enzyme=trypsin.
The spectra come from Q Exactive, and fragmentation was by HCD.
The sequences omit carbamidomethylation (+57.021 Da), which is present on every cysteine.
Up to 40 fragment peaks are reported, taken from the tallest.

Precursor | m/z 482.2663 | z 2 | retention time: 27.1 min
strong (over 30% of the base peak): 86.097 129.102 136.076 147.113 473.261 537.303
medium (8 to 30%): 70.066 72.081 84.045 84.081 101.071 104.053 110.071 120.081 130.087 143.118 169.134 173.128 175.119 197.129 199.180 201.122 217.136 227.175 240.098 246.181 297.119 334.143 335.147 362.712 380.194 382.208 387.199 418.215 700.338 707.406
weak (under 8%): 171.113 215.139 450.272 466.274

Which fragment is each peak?
- Imm-L/I, 86.097
- parent-18^2, 473.261
- y(5), 537.303
- y(1), 147.113
- y(1)-18, 129.102
- Imm-V, 72.081
- Imm-F, 120.081
- a(1), 101.071
- GI-28 internal, 143.118
- Imm-K-17, 84.081
- IS-28 internal, 173.128
- b(4)-17, 297.119
- y(1)-17, 130.087
- IS internal, 201.122
- Imm-Q-17, 84.045
- y(2), 246.181
- y(7), 707.406
- b(3)-17, 240.098
- b(8)-18, 700.338
- y(4), 450.272
- GI internal, 171.113

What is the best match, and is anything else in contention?
QGAGISGFVK
Chance of being right: 0.99

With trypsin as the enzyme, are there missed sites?
None were missed.

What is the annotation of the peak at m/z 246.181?
m/z: 246.181 | Ion: y(2) | Description: the last 2 residues (VK), charge 1+